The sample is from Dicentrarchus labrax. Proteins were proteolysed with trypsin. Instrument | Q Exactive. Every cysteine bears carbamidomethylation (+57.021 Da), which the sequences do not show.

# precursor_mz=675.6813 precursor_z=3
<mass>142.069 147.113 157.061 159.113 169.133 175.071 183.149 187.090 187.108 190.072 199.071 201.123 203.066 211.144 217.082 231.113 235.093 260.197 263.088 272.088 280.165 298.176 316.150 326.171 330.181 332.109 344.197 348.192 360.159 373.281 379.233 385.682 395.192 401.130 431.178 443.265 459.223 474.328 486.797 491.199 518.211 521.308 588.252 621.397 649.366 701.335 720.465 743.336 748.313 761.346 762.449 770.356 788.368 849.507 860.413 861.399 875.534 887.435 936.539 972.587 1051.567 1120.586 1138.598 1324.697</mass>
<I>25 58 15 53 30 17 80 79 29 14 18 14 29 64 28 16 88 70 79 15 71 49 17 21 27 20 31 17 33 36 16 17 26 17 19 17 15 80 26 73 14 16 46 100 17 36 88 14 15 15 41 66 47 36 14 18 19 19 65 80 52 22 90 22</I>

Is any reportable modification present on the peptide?
Modifications to report: none.

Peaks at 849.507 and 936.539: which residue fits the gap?
Gap of 87.032 observed, consistent with residue mass 87.032 for serine (S).

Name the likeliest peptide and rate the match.
MMLDPLSVSDSEVFTIIK
Probability correct: 0.99
Alternative assignments: none close

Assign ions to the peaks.
* 147.113 = y1
* 159.113 = internal SV-CO
* 175.071 = internal SD-CO
* 183.149 = internal PL-CO
* 187.108 = internal SV
* 199.071 = internal SE-H2O
* 201.123 = internal LS
* 203.066 = internal SD
* 211.144 = internal PL
* 217.082 = internal SE
* 235.093 = a2
* 260.197 = y2
* 263.088 = b2
* 280.165 = internal PLS-H2O
* 298.176 = internal PLS
* 316.150 = internal SEV
* 326.171 = internal LDP
* 330.181 = internal VFT-H2O
* 332.109 = internal DSE
* 348.192 = internal VFT
* 360.159 = internal MLD
* 373.281 = y3
* 431.178 = internal DSEV
* 474.328 = y4
* 491.199 = b4
* 588.252 = b5
* 621.397 = y5
* 701.335 = b6
* 720.465 = y6
* 770.356 = b7-H2O
* 788.368 = b7
* 849.507 = y7
* 887.435 = b8
* 936.539 = y8
* 1051.567 = y9
* 1120.586 = y10-H2O
* 1138.598 = y10
* 1324.697 = y12